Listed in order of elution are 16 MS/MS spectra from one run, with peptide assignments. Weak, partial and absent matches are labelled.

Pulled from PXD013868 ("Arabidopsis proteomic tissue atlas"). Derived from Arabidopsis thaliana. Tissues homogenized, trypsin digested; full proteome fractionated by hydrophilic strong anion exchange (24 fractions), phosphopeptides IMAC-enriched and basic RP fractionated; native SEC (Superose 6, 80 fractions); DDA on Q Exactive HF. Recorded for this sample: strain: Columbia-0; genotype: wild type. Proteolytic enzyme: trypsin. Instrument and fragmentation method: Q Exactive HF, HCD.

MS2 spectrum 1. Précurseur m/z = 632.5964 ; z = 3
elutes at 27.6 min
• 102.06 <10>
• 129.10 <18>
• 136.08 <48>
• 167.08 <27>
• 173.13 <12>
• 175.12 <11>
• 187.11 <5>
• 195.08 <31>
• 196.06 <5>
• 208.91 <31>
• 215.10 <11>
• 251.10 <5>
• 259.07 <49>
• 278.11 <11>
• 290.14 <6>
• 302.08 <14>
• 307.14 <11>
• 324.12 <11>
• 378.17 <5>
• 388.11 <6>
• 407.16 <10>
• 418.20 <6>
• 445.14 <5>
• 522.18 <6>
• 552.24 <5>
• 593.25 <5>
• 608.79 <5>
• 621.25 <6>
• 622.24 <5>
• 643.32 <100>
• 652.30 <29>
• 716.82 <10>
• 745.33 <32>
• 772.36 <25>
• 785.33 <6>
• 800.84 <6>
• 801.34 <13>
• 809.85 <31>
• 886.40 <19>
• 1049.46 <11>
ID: EM[Oxidation]EGESLEENRHMC[Carbamidomethyl]K picked at isotope +1
Confidence: 99%
Modifications: oxidation on M2 and carbamidomethylation on C14
Cleavages seen: 7 of 14
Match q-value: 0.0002
Labelled peaks:
- b2-H2O, 259.07
- y12++, 745.33
- y13++, 809.85
- y10++, 652.30
- y1-H2O, 129.10
- y13-NH3++, 801.34
- y2, 307.14
- a1, 102.06
- y11++, 716.82
- y13-H2O++, 800.84
- b3-H2O, 388.11
- y9++, 608.79
- b4-H2O, 445.14
- y8++, 552.24

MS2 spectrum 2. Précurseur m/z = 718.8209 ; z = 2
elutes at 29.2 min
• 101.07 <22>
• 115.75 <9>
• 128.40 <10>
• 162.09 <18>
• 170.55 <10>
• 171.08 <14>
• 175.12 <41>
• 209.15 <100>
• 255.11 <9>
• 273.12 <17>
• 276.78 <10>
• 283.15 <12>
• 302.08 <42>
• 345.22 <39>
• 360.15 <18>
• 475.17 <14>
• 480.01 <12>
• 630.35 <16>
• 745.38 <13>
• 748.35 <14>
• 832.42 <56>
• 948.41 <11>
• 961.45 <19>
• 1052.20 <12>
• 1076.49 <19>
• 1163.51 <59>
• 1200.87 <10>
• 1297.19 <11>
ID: SGQSDESDGEVAVR picked at isotope +1
Confidence: 99%
Modifications: none
Cleavages seen: 8 of 13
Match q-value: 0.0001
Labelled peaks:
- y11, 1163.51
- y8, 832.42
- y1, 175.12
- y3, 345.22
- imm Q, 101.07
- y10, 1076.49
- y9, 961.45
- b4, 360.15
- b3, 273.12
- y6, 630.35
- b5, 475.17
- y7, 745.38
- b3-H2O, 255.11

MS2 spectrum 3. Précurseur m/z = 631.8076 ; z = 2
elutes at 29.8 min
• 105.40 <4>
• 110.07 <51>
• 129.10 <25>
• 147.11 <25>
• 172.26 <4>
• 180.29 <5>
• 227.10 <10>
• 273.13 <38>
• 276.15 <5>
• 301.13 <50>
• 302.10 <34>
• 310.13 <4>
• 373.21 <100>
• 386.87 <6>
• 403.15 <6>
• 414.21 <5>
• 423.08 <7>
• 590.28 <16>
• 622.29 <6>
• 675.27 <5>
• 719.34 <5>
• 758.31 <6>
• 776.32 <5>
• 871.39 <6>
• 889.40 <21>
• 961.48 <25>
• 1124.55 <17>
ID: HYSTGETIPEK picked at isotope +1
Confidence: 99%
Modifications: none
Cleavages seen: 7 of 10
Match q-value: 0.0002
Labelled peaks:
- y3, 373.21
- imm H, 110.07
- b2, 301.13
- a2, 273.13
- y1-H2O, 129.10
- y9, 961.48
- y1, 147.11
- b8, 889.40
- y10, 1124.55
- int(PE), 227.10
- b8-H2O, 871.39
- precursor-H2O++, 622.29
- b7-H2O, 758.31
- b7, 776.32
- y2, 276.15
- b6, 675.27

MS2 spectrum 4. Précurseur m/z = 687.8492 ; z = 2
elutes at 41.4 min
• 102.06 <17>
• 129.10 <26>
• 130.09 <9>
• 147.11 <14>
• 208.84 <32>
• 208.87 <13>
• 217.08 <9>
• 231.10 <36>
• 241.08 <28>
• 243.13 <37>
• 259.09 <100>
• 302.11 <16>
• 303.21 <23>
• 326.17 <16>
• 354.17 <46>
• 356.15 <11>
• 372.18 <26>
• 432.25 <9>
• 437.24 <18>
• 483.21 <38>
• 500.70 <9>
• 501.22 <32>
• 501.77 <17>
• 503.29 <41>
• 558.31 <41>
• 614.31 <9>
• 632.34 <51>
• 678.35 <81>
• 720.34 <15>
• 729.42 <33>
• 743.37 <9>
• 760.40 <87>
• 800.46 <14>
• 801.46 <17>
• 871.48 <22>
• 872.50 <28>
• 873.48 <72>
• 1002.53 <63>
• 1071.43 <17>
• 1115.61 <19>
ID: EEIELQEAERK picked at isotope +1
Confidence: 99%
Modifications: none
Cleavages seen: 9 of 10
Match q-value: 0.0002
Labelled peaks:
- b2, 259.09
- y6, 760.40
- precursor-H2O++, 678.35
- y7, 873.48
- y8, 1002.53
- y5, 632.34
- b3-H2O, 354.17
- y9++, 558.31
- y4, 503.29
- b4-H2O, 483.21
- int(EI), 243.13
- a2, 231.10
- b4, 501.22
- b2-H2O, 241.08
- b3, 372.18
- y1-H2O, 129.10
- y2, 303.21
- y9, 1115.61
- y7++, 437.24
- y8++, 501.77
- a1, 102.06
- y1, 147.11
- y1-NH3, 130.09
- y3, 432.25
- b5, 614.31
- y6-NH3, 743.37

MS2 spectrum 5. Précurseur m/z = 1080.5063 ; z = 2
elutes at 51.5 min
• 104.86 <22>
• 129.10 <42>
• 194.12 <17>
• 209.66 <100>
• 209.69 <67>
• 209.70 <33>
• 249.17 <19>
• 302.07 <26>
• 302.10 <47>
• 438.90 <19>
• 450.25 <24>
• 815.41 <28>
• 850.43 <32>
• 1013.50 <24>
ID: KIIEESDSEDYPMATTTTK picked at isotope +1
Confidence: 60%
Labelled peaks:
- y1-H2O, 129.10
- y8, 850.43
- b7, 815.41
- y9, 1013.50
- y4, 450.25

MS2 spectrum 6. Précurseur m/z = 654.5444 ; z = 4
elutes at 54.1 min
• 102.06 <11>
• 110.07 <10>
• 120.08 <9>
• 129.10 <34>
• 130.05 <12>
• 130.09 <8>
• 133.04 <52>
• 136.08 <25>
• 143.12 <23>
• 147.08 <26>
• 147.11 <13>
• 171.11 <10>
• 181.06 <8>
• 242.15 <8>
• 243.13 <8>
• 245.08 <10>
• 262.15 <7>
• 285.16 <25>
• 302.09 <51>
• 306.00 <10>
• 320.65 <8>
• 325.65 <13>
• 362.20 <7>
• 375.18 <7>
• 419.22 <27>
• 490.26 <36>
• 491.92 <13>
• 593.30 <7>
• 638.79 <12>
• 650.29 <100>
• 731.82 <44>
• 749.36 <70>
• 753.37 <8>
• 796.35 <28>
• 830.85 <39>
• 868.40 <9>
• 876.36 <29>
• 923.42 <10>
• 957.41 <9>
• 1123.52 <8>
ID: IQHC[Carbamidomethyl]LSHVEGDADEC[Carbamidomethyl]LVC[Carbamidomethyl]AGTNK picked at isotope +2
Confidence: 99%
Modifications: carbamidomethylation on C4, carbamidomethylation on C15 and carbamidomethylation on C18
Cleavages seen: 11 of 22
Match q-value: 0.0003
Labelled peaks:
- y6, 650.29
- y7, 749.36
- imm C(cam), 133.04
- b13++, 731.82
- y5, 490.26
- y1-H2O, 129.10
- b15++, 876.36
- b14++, 796.35
- y4, 419.22
- y6++, 325.65
- y1, 147.11
- b11++, 638.79
- imm E, 102.06
- imm H, 110.07
- int(DE), 245.08
- y1-NH3, 130.09
- b2, 242.15
- y3, 362.20
- y7++, 375.18

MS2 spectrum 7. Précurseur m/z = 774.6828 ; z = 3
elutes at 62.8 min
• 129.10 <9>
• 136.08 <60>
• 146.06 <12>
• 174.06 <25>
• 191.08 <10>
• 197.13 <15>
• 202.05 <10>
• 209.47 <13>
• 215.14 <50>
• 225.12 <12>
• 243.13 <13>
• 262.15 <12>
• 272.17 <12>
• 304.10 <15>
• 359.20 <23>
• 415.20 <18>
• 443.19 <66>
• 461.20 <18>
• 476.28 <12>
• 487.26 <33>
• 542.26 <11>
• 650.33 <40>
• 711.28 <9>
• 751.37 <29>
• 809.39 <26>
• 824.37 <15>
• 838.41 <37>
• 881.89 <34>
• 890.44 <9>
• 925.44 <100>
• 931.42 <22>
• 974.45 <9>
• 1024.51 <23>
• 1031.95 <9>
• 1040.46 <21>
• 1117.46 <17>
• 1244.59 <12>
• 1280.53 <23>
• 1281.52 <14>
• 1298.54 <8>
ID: ELW[Dioxidation]VDC[Carbamidomethyl]DKGYVSSTYQSPR
Confidence: 90%
Modifications: dioxidation on W3 and carbamidomethylation on C6
Cleavages seen: 13 of 18
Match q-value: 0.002
Labelled peaks:
- y8, 925.44
- b3-H2O, 443.19
- imm Y, 136.08
- a2, 215.14
- y5, 650.33
- y7, 838.41
- y15++, 881.89
- y4, 487.26
- y6, 751.37
- y3, 359.20
- b10-H2O, 1280.53
- y9, 1024.51
- y16++, 931.42
- y17++, 1040.46
- b3, 461.20
- b9-H2O, 1117.46
- y14++, 824.37
- b10-NH3, 1281.52
- b2, 243.13
- y11, 1244.59
- y2, 272.17
- b2-H2O, 225.12
- b4-H2O, 542.26
- y17-NH3++, 1031.95
- b10, 1298.54

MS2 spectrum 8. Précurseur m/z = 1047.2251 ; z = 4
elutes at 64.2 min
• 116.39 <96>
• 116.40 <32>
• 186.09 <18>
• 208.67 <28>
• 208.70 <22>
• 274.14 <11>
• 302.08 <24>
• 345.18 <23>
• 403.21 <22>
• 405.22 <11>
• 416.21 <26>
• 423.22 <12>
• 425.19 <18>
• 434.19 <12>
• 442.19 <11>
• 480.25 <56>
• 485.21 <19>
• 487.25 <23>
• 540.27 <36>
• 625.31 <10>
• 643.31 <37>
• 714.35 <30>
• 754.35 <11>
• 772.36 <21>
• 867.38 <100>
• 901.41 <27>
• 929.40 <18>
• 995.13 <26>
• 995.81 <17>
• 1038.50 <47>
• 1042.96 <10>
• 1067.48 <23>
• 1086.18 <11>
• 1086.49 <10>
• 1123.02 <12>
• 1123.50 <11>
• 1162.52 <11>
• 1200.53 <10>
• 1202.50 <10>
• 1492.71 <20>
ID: NAGNQTDDIGSEPQTDALIADKNQSATC[Carbamidomethyl]TTSLPDDHPMR picked at isotope +1
Confidence: 70%
Other candidates: NAGNQTDDIGSEPQTDALIADKN[Deamidated]QSATC[Carbamidomethyl]TTSLPDDHPMR 10%
The 1 Da shift has two readings: isotope or deamidation.
Labelled peaks for the first candidate:
- y7, 867.38
- y4, 540.27
- y27+++, 995.13
- y9, 1067.48
- y3, 403.21
- b5, 485.21
- y7-H2O++, 425.19
- b9, 929.40
- b2, 186.09
- y7++, 434.19
- y20++, 1123.02
- int(SEPQ), 442.19
- y30+++, 1086.18
- b12, 1202.50
- y33+++, 1200.53

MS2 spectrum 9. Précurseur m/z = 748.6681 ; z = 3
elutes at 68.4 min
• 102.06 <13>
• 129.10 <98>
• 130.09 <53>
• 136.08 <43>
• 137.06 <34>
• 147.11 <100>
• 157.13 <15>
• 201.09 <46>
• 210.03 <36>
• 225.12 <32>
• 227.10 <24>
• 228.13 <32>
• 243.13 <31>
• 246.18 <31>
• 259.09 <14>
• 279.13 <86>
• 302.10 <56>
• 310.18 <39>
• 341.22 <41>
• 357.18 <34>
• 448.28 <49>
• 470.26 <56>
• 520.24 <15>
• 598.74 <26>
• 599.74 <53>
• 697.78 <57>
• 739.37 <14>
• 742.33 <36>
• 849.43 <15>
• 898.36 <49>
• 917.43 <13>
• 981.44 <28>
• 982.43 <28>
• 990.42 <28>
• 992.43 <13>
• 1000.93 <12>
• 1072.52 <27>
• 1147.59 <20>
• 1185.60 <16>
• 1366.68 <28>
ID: ELLENNC[Carbamidomethyl]C[Carbamidomethyl]PVHQM[Oxidation]PC[Carbamidomethyl]VAR picked at isotope +1
Confidence: 25%
Other candidates: INSGSHDM[Oxidation]KTGSDESC[Carbamidomethyl]AGFVK picked at isotope +1 15%
More than one peptide fits the precursor and some of the fragments.
Labelled peaks for the first candidate:
- precursor-H2O+++, 742.33
- b2-H2O, 225.12
- b2, 243.13
- b16-H2O++, 990.42
- y16-NH3++, 992.43
- a1, 102.06
- y16++, 1000.93

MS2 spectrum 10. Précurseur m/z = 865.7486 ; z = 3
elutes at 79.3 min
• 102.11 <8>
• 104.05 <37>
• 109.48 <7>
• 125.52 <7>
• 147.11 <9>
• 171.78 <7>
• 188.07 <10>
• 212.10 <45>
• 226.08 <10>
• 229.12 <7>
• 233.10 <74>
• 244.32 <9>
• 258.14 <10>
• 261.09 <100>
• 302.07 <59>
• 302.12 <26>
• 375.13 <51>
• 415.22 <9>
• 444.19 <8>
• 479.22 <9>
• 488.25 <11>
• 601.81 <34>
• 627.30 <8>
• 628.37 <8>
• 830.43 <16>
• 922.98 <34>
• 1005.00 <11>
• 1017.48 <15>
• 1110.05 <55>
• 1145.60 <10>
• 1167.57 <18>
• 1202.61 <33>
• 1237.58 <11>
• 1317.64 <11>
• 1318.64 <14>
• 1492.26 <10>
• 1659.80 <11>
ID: MENPNYSVVEIDGPDSAFRPVEK picked at isotope +2
Confidence: 90%
Modifications: none
Cleavages seen: 8 of 22
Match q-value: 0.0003
Protein: Probable xyloglucan glycosyltransferase 5 (CSLC5, Q9SB75)
Labelled peaks:
- b2, 261.09
- a2, 233.10
- y20++, 1110.05
- b3, 375.13
- int(NP), 212.10
- imm M, 104.05
- y17++, 922.98
- y11++, 601.81
- y11, 1202.61
- y12 isotope, 1318.64
- y12, 1317.64
- y2-H2O, 258.14
- y10, 1145.60
- int(SVVE), 415.22
- y1, 147.11
- y5, 628.37
- int(VE), 229.12

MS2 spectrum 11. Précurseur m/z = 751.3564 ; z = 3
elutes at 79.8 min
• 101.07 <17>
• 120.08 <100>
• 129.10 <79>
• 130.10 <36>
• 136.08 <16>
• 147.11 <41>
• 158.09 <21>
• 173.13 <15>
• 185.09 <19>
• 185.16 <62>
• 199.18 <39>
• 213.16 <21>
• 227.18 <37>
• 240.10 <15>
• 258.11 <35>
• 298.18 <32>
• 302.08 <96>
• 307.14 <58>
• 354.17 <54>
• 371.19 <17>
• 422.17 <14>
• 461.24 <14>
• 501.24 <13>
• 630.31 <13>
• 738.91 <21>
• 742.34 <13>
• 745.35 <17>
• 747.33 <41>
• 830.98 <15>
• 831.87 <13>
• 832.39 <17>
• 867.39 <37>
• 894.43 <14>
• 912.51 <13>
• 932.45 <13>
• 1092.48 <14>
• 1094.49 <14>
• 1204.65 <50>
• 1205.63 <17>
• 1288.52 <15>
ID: QELFANN[Deamidated]LDLC[Carbamidomethyl]GKPLDDC[Carbamidomethyl]K picked at isotope +1
Confidence: 45%
Other candidates: QELFAN[Deamidated]NLDLC[Carbamidomethyl]GKPLDDC[Carbamidomethyl]K picked at isotope +1 40%; QELFANNLDLC[Carbamidomethyl]GKPLDDC[Carbamidomethyl]K picked at isotope +2 5%
The 1 Da shift has two readings: isotope or deamidation.
Labelled peaks for the first candidate:
- imm F, 120.08
- y1-H2O, 129.10
- y2, 307.14
- b3-NH3, 354.17
- y1, 147.11
- y6, 747.33
- y15++, 867.39
- b2, 258.11
- b3, 371.19
- a1, 101.07
- precursor-NH3+++, 745.35
- b2-H2O, 240.10
- int(ELFA), 461.24
- y9, 1092.48
- y3, 422.17
- y14++, 831.87
- y8, 932.45
- b4-NH3, 501.24

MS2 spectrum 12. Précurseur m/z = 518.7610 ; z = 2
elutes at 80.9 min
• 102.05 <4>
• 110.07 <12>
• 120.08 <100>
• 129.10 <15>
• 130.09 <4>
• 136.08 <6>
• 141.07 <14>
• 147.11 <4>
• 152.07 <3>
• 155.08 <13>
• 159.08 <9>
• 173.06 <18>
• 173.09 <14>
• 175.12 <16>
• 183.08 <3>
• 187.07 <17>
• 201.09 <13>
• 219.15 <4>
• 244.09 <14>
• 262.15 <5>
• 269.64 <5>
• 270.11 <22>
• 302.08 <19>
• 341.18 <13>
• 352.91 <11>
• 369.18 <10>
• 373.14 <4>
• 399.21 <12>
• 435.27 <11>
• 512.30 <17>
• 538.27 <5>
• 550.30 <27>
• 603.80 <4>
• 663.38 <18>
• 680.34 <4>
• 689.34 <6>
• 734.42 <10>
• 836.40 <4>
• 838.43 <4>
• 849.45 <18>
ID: ADDAIDLFR picked at isotope +1
Confidence: 99%
Modifications: none
Cleavages seen: 6 of 8
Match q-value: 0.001
Labelled peaks:
- imm F, 120.08
- y4, 550.30
- y7, 849.45
- y5, 663.38
- b2, 187.07
- y1, 175.12
- y3, 435.27
- y6, 734.42
- a2, 159.08
- b4, 373.14

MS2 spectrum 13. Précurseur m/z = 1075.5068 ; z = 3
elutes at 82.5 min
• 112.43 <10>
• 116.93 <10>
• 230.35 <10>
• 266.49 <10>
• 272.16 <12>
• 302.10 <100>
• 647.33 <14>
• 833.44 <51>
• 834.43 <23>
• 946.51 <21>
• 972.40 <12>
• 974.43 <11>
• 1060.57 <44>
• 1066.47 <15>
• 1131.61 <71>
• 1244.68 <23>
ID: LSGYGC[Carbamidomethyl]AGHAPETETSNSSALANLSVETLER picked at isotope +3
Confidence: 55%
Labelled peaks:
- y10, 1131.61
- y7, 833.44
- y9, 1060.57
- y11, 1244.68
- y8, 946.51
- y5, 647.33
- int(SAL), 272.16
- b10, 974.43

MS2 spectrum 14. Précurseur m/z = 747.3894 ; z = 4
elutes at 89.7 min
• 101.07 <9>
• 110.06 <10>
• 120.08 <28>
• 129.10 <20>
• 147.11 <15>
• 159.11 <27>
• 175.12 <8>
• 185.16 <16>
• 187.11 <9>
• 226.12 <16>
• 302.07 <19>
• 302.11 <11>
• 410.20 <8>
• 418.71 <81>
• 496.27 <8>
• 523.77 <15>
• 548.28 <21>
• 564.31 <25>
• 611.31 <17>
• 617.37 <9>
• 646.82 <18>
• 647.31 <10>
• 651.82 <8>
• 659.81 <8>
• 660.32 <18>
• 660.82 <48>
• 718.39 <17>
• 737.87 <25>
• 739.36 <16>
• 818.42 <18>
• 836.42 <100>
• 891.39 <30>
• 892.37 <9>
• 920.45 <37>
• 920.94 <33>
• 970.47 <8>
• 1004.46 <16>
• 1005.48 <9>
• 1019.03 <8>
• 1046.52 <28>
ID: DKFLLQSTIVPPHTDVDELPQDTFTK picked at isotope +2
Confidence: 90%
Modifications: none
Cleavages seen: 8 of 25
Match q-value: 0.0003
Protein: Vesicle-associated protein 2-1 (PVA21, Q9LVU1)
Labelled peaks:
- y7, 836.42
- y7++, 418.71
- y16++, 920.45
- imm F, 120.08
- y1-H2O, 129.10
- y11++, 646.82
- y5, 611.31
- y6, 739.36
- b2-H2O, 226.12
- y1, 147.11
- int(PPHTDV), 647.31
- b5, 617.37
- imm Q, 101.07
- y7-NH3++, 410.20
- y4, 496.27

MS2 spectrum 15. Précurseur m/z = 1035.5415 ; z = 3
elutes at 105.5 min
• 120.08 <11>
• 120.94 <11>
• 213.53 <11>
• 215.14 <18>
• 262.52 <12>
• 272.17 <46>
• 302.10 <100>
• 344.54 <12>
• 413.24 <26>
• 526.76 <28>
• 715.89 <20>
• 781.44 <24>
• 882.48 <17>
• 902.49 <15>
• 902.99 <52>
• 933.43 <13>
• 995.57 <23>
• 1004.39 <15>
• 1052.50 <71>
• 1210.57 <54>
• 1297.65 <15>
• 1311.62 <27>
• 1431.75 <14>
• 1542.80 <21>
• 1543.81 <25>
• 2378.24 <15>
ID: ITPVDDKLIPTGEITSITGTP[Oxidation]YDFLEPR
Confidence: 35%
Labelled peaks:
- y8, 1052.50
- y10, 1210.57
- y2, 272.17
- y8++, 526.76
- y11, 1311.62
- b9, 995.57
- b2, 215.14
- b8, 882.48
- imm F, 120.08

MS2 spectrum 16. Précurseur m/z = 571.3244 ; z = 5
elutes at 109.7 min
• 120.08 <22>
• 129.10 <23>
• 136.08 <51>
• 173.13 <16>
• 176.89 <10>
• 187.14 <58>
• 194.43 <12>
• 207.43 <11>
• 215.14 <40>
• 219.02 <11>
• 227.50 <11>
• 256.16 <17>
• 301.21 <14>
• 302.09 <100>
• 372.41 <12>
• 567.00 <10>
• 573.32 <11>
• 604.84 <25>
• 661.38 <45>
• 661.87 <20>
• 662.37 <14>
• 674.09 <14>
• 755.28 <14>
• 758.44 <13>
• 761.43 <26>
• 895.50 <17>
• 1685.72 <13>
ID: ITIFGNKLDSLQSLLAEIHGKPISEK picked at isotope +1
Confidence: 85%
Modifications: none
Cleavages seen: 7 of 25
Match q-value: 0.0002
Labelled peaks:
- a2, 187.14
- y12++, 661.38
- b2, 215.14
- y14++, 761.43
- y11++, 604.84
- y1-H2O, 129.10
- imm F, 120.08
- y8, 895.50
- y7, 758.44
- y5, 573.32